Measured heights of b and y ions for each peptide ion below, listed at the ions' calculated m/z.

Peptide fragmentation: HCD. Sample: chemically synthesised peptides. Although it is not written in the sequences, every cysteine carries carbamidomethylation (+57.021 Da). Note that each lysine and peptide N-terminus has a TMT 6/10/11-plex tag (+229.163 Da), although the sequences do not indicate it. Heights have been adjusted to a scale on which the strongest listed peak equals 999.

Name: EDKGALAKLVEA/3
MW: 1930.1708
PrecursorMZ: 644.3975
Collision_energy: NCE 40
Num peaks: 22
219.098 30 y2
359.213 300 b1
416.252 210 b3++
444.763 160 b4++
474.240 879 b2
480.282 500 b5++
486.818 30 y7++
536.824 400 b6++
572.342 519 b7++
750.971 90 b8++
786.990 130 y11++
788.508 160 y5
807.513 60 b9++
831.498 40 b3
859.545 190 y6
888.519 999 b4
959.556 110 b5
972.629 120 y7
1043.666 60 y8
1072.640 80 b6
1100.688 100 y9
1143.677 100 b7

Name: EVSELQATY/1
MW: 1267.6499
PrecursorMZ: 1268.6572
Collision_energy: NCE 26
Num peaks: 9
359.213 130 b1
458.281 210 b2
482.225 10 y4
545.313 130 b3
674.356 589 b4
787.440 729 b5
915.498 999 b6
986.536 849 b7
1087.583 549 b8

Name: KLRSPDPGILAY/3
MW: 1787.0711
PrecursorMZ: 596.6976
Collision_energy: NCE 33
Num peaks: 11
182.081 430 y1
253.118 290 y2
366.202 20 y3
428.810 20 b3++
578.366 999 b6++
626.893 10 b7++
633.361 40 y6
655.403 509 b8++
711.945 939 b9++
768.487 410 b10++
804.006 140 b11++

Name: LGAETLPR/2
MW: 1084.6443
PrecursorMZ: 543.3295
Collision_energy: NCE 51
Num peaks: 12
175.119 739 y1
272.172 554 y2
343.254 358 b1
385.256 98 y3
400.276 489 b2
471.313 760 b3
486.303 206 y4
600.355 999 b4
615.346 33 y5
686.383 33 y6
701.403 185 b5
743.405 98 y7

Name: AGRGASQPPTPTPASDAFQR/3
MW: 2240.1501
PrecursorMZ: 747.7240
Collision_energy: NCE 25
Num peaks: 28
175.119 100 y1
365.214 40 b6++
429.243 360 b7++
446.220 150 y8++
477.770 280 b8++
521.283 599 y4
526.296 90 b9++
545.270 130 y10++
576.820 639 b10++
625.346 50 b11++
675.870 350 b12++
692.846 629 y13++
723.342 30 y6
759.915 30 b14++
803.431 30 b15++
857.479 330 b7
860.944 999 b16++
891.432 300 y8
896.463 110 b17++
969.997 90 b18++
970.982 40 y19++
992.480 40 y9
1034.026 130 b19++
1089.532 380 y10
1152.632 140 b10
1190.580 50 y11
1287.633 150 y12
1384.686 100 y13

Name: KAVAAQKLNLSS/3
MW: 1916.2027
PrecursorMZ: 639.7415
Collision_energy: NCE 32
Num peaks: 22
193.082 125 y2
294.218 219 b1++
306.166 31 y3
329.736 437 b2++
379.270 999 b3++
414.789 655 b4++
450.308 375 b5++
514.337 312 b6++
587.428 94 b1
658.465 62 b2
692.966 375 b7++
749.508 187 b8++
757.534 62 b3
806.529 343 b9++
828.571 125 b4
863.071 62 b10++
890.551 94 y6
899.608 62 b5
1018.609 94 y7
1027.666 31 b6
1089.646 125 y8
1160.684 156 y9

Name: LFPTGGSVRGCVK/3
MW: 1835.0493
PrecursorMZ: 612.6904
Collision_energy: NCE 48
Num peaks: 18
343.254 999 b1
376.276 390 y1
475.344 130 y2
490.323 519 b2
546.313 10 y8++
574.824 20 y9++
587.375 10 b3
625.348 20 y10++
635.375 60 y3
673.874 60 y11++
688.423 30 b4
692.396 200 y4
745.445 20 b5
747.408 30 y12++
802.466 50 b6
889.498 40 b7
1148.641 10 y9
1346.741 20 y11

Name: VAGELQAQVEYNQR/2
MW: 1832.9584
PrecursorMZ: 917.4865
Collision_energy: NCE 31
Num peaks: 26
175.119 310 y1
303.178 100 y2
329.239 929 b1
400.276 509 b2
417.220 100 y3
457.297 180 b3
580.284 589 y4
586.340 839 b4
699.424 509 b5
709.326 240 y5
808.395 220 y6
827.482 619 b6
898.520 470 b7
936.453 240 y7
1007.490 500 y8
1026.578 470 b8
1125.646 330 b9
1135.549 400 y9
1248.633 460 y10
1254.689 410 b10
1377.676 100 y11
1417.752 140 b11
1434.697 559 y12
1505.734 999 y13
1531.795 80 b12
1659.854 130 b13

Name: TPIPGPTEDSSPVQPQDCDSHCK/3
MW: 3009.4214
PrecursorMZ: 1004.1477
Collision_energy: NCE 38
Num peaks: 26
331.218 220 b1
337.186 30 y3++
376.276 160 y1
380.702 30 y4++
428.271 20 b2
518.231 40 y6++
536.306 290 y2
541.355 999 b3
575.745 40 y7++
639.774 20 y8++
673.365 110 y3
688.300 240 y9++
695.429 120 b5
760.397 180 y4
850.390 20 y12++
875.424 50 y5
893.529 40 b7
1022.572 20 b8
1035.455 70 y6
1137.599 50 b9
1150.482 60 y7
1224.631 20 b10
1278.540 20 y8
1311.663 70 b11
1375.593 180 y9
1507.784 10 b13

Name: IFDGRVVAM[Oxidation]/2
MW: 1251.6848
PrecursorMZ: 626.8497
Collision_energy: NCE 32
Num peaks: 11
166.053 150 y1
237.090 150 y2
343.254 350 b1
409.740 250 b5++
459.274 100 b6++
490.323 100 b2
508.808 200 b7++
544.327 400 b8++
605.350 999 b3
648.350 300 y6
910.445 100 y8

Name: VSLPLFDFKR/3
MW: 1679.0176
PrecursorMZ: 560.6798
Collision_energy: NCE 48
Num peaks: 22
175.119 689 y1
266.692 20 y2++
329.239 430 b1
340.226 490 y3++
397.740 40 y4++
416.271 999 b2
471.274 30 y5++
529.355 889 b3
532.377 20 y2
576.342 180 y7++
626.407 60 b4
632.884 30 y8++
676.400 30 y9++
679.445 160 y3
739.492 100 b5
753.460 10 b9++
794.472 40 y4
941.541 60 y5
1001.587 40 b7
1054.625 30 y6
1151.677 120 y7
1351.794 20 y9

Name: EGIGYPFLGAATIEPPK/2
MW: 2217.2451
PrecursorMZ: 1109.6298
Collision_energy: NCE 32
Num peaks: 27
359.213 70 b1
376.276 260 y1
416.234 60 b2
473.328 110 y2
529.318 130 b3
570.381 999 y3
586.340 160 b4
699.424 130 y4
749.403 400 b5
812.508 30 y5
846.456 20 b6
913.556 50 y6
984.593 50 y7
993.524 100 b7
1055.630 20 y8
1106.608 120 b8
1112.651 100 y9
1163.630 50 b9
1225.735 30 y10
1234.667 70 b10
1305.704 70 b11
1372.804 10 y11
1406.752 60 b12
1469.857 130 y12
1519.836 60 b13
1648.878 210 b14
1689.941 20 y14

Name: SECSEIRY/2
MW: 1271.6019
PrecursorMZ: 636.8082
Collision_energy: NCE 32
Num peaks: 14
182.081 40 y1
317.202 60 b1
338.182 40 y2
446.245 100 b2
451.266 579 y3
546.271 340 b7++
580.309 20 y4
606.275 120 b3
667.341 40 y5
693.307 170 b4
822.350 999 b5
827.372 120 y6
935.434 170 b6
956.414 80 y7